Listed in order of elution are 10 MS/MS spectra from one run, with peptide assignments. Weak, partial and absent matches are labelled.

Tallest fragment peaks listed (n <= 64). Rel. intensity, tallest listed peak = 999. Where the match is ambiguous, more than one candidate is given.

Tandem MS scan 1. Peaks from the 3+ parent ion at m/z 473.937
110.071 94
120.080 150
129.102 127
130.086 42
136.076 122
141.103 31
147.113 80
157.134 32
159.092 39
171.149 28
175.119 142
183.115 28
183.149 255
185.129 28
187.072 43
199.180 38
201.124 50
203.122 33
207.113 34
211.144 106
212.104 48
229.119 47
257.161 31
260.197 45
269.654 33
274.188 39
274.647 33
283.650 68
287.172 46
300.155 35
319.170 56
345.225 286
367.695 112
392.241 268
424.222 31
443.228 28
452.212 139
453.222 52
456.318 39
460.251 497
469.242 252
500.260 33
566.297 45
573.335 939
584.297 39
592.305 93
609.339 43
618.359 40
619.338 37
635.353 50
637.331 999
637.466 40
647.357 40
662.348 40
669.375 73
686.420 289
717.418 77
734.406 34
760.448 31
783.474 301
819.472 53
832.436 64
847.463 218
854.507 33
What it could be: {"KPE(+57.02)GPAPIIDAVR": 0.35, "(+57.02)-KPEGPAPIIDAVR": 0.10}
Too few site-determining ions to place the modification firmly.
Ions assigned, assuming the first:
m/z 175.119: y1
m/z 183.149: internal PI-CO
m/z 187.072: internal DA
m/z 201.124: internal ID-CO
m/z 211.144: internal PI
m/z 229.119: internal ID
m/z 257.161: y2-NH3
m/z 274.188: y2
m/z 274.647: b5-H2O(2+)
m/z 283.650: b5(2+)
m/z 287.172: y5(2+)
m/z 300.155: internal IDA
m/z 319.170: b6(2+)
m/z 345.225: y3
m/z 367.695: b7(2+)
m/z 392.241: y7(2+)
m/z 443.228: y4-NH3
m/z 452.212: b4-NH3
m/z 460.251: y4
m/z 469.242: b4
m/z 566.297: b5
m/z 573.335: y5
m/z 609.339: a6
m/z 637.331: b6
m/z 686.420: y6
m/z 783.474: y7
m/z 819.472: a8
m/z 847.463: b8
m/z 854.507: y8

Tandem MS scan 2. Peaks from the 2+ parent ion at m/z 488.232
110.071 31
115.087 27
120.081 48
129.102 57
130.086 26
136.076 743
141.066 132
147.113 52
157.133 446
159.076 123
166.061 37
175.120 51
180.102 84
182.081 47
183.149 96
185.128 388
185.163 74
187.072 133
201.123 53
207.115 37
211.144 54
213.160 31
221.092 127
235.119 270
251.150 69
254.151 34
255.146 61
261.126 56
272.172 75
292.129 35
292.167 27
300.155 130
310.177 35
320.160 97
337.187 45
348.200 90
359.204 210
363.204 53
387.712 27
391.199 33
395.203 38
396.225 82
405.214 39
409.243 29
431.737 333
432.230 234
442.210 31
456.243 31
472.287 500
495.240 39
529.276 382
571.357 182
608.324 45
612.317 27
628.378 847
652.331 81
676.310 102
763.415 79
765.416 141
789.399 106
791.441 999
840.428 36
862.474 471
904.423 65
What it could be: {"ADLM(+15.99)PHLY": 0.90}
Theoretical neutral mass: 974.4532 Da
Ions assigned:
m/z 110.071: imm. H
m/z 136.076: imm. Y
m/z 159.076: a2
m/z 182.081: y1
m/z 187.072: b2
m/z 300.155: b3
m/z 348.200: internal PHL
m/z 363.204: y6-CH4SO(2+)
m/z 395.203: y6(2+)
m/z 495.240: internal LM(+15.99)PH
m/z 529.276: y4
m/z 612.317: y5-CH4SO
m/z 676.310: y5
m/z 789.399: y6
m/z 840.428: y7-CH4SO
m/z 904.423: y7

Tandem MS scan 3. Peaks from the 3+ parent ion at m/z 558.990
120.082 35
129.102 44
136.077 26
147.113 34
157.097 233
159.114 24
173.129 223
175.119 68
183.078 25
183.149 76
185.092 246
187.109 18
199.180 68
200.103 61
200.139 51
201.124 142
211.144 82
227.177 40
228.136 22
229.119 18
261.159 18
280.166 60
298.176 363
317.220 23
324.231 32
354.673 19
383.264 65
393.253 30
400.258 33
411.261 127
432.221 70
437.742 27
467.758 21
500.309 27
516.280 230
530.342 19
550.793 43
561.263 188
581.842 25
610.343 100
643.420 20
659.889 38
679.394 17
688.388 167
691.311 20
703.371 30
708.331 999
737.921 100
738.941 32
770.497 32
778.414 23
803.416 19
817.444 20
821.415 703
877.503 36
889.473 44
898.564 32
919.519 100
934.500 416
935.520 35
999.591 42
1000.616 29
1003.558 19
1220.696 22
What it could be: {"SLVGVGYTQTLRPGVK": 0.99}
Theoretical neutral mass: 1673.9465 Da
Ions assigned:
m/z 129.102: y1-H2O
m/z 136.077: imm. Y
m/z 147.113: y1
m/z 173.129: a2
m/z 201.124: b2
m/z 400.258: y4
m/z 500.309: y9(2+)
m/z 581.842: y10(2+)
m/z 610.343: y11(2+)
m/z 659.889: y12(2+)
m/z 679.394: y13-H2O(2+)
m/z 688.388: y13(2+)
m/z 737.921: y14(2+)
m/z 770.497: y7
m/z 898.564: y8
m/z 999.591: y9

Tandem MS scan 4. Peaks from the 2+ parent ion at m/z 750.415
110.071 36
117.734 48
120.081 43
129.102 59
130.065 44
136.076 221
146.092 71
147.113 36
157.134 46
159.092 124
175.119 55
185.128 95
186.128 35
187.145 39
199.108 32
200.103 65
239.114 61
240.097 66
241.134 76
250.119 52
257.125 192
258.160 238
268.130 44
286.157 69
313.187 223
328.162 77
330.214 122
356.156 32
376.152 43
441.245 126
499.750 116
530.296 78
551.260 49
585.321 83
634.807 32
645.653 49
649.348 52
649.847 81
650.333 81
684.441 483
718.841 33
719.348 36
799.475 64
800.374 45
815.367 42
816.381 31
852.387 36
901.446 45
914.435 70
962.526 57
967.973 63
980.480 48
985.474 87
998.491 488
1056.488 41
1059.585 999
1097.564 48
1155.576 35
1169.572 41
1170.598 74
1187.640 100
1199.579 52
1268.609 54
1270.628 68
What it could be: {"IAQQPYDPSLLVR": 0.99}
Theoretical neutral mass: 1498.8144 Da
Ions assigned:
m/z 136.076: imm. Y
m/z 157.134: a2
m/z 175.119: y1
m/z 185.128: b2
m/z 200.103: internal AQ
m/z 257.125: internal QQ
m/z 313.187: b3
m/z 328.162: internal AQQ
m/z 376.152: internal PYD
m/z 441.245: b4
m/z 530.296: y9(2+)
m/z 585.321: y10-H2O(2+)
m/z 649.348: y11-H2O(2+)
m/z 649.847: y11-NH3(2+)
m/z 684.441: y6
m/z 799.475: y7
m/z 816.381: b7
m/z 962.526: y8
m/z 1059.585: y9
m/z 1187.640: y10

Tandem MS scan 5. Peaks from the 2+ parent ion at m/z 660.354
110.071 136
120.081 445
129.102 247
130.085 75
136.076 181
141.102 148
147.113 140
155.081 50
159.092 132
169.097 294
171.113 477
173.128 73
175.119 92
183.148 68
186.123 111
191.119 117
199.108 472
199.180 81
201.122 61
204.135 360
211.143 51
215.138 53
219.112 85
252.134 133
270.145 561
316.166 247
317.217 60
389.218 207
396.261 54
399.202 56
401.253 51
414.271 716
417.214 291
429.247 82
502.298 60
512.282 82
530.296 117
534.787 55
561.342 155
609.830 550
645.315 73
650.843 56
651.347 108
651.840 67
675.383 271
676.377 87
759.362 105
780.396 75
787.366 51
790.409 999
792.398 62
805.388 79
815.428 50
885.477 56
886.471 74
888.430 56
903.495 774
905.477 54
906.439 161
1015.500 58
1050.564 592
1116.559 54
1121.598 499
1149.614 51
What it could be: {"TPAFLN(+0.98)NFPLGK": 0.90, "TPAFLNN(+0.98)FPLGK": 0.10}
Too few site-determining ions to place the modification firmly.
Theoretical neutral mass: 1318.6921 Da
Ions assigned, assuming the first:
m/z 120.081: imm. F
m/z 129.102: y1-H2O
m/z 130.085: y1-NH3
m/z 141.102: internal PA-CO
m/z 147.113: y1
m/z 169.097: internal PA
m/z 171.113: a2
m/z 183.148: internal PL-CO
m/z 186.123: y2-H2O
m/z 191.119: internal AF-CO
m/z 199.108: b2
m/z 204.135: y2
m/z 211.143: internal PL
m/z 219.112: internal AF
m/z 252.134: b3-H2O
m/z 270.145: b3
m/z 316.166: internal PAF
m/z 317.217: y3
m/z 389.218: a4
m/z 396.261: y4-H2O
m/z 399.202: b4-H2O
m/z 414.271: y4
m/z 417.214: b4
m/z 429.247: internal PAFL
m/z 512.282: b5-H2O
m/z 530.296: b5
m/z 561.342: y5
m/z 609.830: y11(2+)
m/z 651.347: precursor-H2O(2+)
m/z 651.840: precursor-NH3(2+)
m/z 675.383: y6
m/z 759.362: b7
m/z 790.409: y7
m/z 886.471: y8-NH3
m/z 888.430: b8-H2O
m/z 903.495: y8
m/z 906.439: b8
m/z 1050.564: y9
m/z 1121.598: y10

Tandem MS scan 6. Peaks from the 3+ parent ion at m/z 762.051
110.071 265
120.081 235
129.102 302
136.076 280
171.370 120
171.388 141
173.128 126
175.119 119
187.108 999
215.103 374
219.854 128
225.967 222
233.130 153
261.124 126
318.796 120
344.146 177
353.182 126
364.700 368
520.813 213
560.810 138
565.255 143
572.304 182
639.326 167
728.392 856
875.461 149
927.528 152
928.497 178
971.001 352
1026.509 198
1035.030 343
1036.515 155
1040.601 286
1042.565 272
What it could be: {"DVESFDLANHLNTVPELVDR isolated at M+1": 0.85}
Theoretical neutral mass: 2282.1179 Da
Ions assigned:
m/z 110.071: imm. H
m/z 120.081: imm. F
m/z 175.119: y1
m/z 187.108: a2
m/z 215.103: b2
m/z 344.146: b3
m/z 364.700: y6(2+)
m/z 728.392: y6
m/z 928.497: y8
m/z 1026.509: y18-NH3(2+)
m/z 1035.030: y18(2+)
m/z 1042.565: y9

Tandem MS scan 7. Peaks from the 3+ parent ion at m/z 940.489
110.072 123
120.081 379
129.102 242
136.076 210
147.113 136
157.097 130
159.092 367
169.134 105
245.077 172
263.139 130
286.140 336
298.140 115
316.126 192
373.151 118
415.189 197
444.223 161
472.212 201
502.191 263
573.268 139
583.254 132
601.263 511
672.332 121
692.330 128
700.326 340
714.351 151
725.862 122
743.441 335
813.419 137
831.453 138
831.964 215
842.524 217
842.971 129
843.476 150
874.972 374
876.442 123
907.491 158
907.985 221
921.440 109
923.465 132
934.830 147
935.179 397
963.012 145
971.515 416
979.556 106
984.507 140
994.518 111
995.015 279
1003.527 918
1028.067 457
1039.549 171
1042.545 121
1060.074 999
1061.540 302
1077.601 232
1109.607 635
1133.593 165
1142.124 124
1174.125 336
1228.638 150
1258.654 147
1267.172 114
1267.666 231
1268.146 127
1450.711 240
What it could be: {"VGEWEVIQESGTTLRPLFGPGLTGM(+15.99)K isolated at M+1": 0.50, "VGEWEVIQESGTTLRPLFGP(+15.99)GLTGMK isolated at M+1": 0.35}
Too few site-determining ions to place the modification firmly.
Ions assigned, assuming the first:
m/z 120.081: imm. F
m/z 129.102: a2
m/z 147.113: y1
m/z 157.097: b2
m/z 159.092: imm. W
m/z 286.140: b3
m/z 373.151: internal GEW
m/z 444.223: a4
m/z 472.212: b4
m/z 502.191: internal GEWE
m/z 573.268: a5
m/z 583.254: b5-H2O
m/z 601.263: b5
m/z 672.332: a6
m/z 700.326: b6
m/z 813.419: b7
m/z 831.453: y16(2+)
m/z 842.971: y17-CH4SO(2+)
m/z 843.476: y17-CH4SO(2+) isotope
m/z 874.972: y17(2+)
m/z 923.465: y9
m/z 994.518: y19-H2O(2+)
m/z 995.015: y19-NH3(2+)
m/z 1003.527: y19(2+)
m/z 1028.067: y20-CH4SO(2+)
m/z 1060.074: y20(2+)
m/z 1077.601: y21-CH4SO(2+)
m/z 1109.607: y21(2+)
m/z 1133.593: y11
m/z 1142.124: y22-CH4SO(2+)
m/z 1174.125: y22(2+)
m/z 1258.654: y23-NH3(2+)
m/z 1267.172: y23(2+)
m/z 1267.666: y23(2+) isotope

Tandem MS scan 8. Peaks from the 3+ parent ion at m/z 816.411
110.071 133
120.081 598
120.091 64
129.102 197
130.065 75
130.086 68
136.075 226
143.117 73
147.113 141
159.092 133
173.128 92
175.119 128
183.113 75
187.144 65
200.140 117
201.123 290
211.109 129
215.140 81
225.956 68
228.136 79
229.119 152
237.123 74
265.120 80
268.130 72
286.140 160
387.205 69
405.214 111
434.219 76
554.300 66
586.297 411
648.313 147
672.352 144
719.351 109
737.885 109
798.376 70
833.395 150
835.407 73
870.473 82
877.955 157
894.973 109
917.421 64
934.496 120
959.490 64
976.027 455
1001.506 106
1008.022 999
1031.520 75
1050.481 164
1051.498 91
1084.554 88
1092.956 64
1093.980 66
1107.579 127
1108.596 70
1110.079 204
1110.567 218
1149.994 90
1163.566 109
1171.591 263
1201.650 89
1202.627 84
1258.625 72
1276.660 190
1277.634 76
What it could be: {"EVGFPEGVVNILPGM(+15.99)GPSAGAAIAR with a sodium ion in place of a proton (+21.982 Da) (unlocalised)": 0.25, "EVGFPEGVVNILP(+15.99)GMGPSAGAAIAR plus a sodium ion in place of a proton (+21.982 Da), site not determined": 0.15}
Too few site-determining ions to place the modification firmly.
Ions assigned, assuming the first:
m/z 120.081: imm. F
m/z 175.119: y1
m/z 200.140: internal NI-CO
m/z 201.123: a2
m/z 211.109: b2-H2O
m/z 228.136: internal NI
m/z 229.119: b2
m/z 268.130: b3-H2O
m/z 286.140: b3
m/z 554.300: y13-CH4SO(2+)
m/z 586.297: y13(2+)
m/z 870.473: y10
m/z 959.490: y20(2+)
m/z 976.027: y21-CH4SO(2+)
m/z 1008.022: y21(2+)
m/z 1050.481: b10
m/z 1110.079: y23(2+)
m/z 1163.566: b11
m/z 1171.591: y13
m/z 1258.625: b12-H2O
m/z 1276.660: b12

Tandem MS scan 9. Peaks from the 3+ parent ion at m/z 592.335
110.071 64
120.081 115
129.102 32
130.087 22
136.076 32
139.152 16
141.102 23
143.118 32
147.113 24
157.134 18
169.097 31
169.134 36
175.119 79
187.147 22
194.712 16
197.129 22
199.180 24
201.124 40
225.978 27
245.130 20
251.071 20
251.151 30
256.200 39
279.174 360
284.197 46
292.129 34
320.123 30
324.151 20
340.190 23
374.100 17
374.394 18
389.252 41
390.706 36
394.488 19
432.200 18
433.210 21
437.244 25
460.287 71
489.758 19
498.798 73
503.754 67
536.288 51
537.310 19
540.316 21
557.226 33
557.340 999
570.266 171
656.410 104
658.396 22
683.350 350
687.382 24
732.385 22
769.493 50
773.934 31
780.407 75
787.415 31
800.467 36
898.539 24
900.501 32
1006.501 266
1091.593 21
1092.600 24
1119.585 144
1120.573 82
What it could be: {"(+57.02)-DFLHLPPEIVPATLR": 0.65, "D(+57.02)FLHLPPEIVPATLR": 0.05}
Too few site-determining ions to place the modification firmly.
Ions assigned, assuming the first:
m/z 110.071: imm. H
m/z 120.081: imm. F
m/z 141.102: internal PA-CO
m/z 169.097: internal PA
m/z 169.134: internal VP-CO
m/z 175.119: y1
m/z 197.129: internal VP
m/z 251.151: internal LH
m/z 279.174: y5(2+)
m/z 292.129: a2
m/z 320.123: b2
m/z 389.252: y3
m/z 390.706: b6(2+)
m/z 433.210: b3
m/z 460.287: y4
m/z 503.754: b8(2+)
m/z 540.316: y5-NH3
m/z 557.340: y5
m/z 570.266: b4
m/z 656.410: y6
m/z 683.350: b5
m/z 769.493: y7
m/z 780.407: b6
m/z 898.539: y8
m/z 1006.501: b8
m/z 1091.593: a9
m/z 1092.600: a9 isotope
m/z 1119.585: b9

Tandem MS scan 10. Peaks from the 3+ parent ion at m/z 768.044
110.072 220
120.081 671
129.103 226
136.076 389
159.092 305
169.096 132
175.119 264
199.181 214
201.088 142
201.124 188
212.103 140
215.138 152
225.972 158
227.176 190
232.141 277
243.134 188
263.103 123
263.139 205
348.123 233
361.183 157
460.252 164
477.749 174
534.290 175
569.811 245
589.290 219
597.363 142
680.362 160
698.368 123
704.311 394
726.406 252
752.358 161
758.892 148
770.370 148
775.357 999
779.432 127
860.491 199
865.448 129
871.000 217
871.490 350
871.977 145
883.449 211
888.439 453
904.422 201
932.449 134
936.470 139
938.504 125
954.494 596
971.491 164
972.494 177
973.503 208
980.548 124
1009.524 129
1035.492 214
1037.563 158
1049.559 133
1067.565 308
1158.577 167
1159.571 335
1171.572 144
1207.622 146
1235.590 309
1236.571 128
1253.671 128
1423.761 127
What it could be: {"APSPAATSSLAIAEM(+15.99)IADEVEGR": 0.99}
Theoretical neutral mass: 2301.1158 Da
Ions assigned:
m/z 169.096: b2
m/z 175.119: y1
m/z 232.141: y2
m/z 348.123: internal AEM(+15.99)
m/z 361.183: y3
m/z 460.252: y4
m/z 589.290: y5
m/z 704.311: y6
m/z 752.358: b9-H2O
m/z 770.370: b9
m/z 775.357: y7
m/z 865.448: b10-H2O
m/z 883.449: b10
m/z 888.439: y8
m/z 936.470: b11-H2O
m/z 954.494: b11
m/z 1035.492: y9
m/z 1049.559: b12-H2O
m/z 1067.565: b12

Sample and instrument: The biological material was derived from Scophthalmus maximus. The sample: material: liver lipid droplets; time: 48 hours post-injection; treatment: PBS injection (control). Protease used: trypsin. Peptides were fragmented with HCD and the spectra were recorded on Q Exactive HF.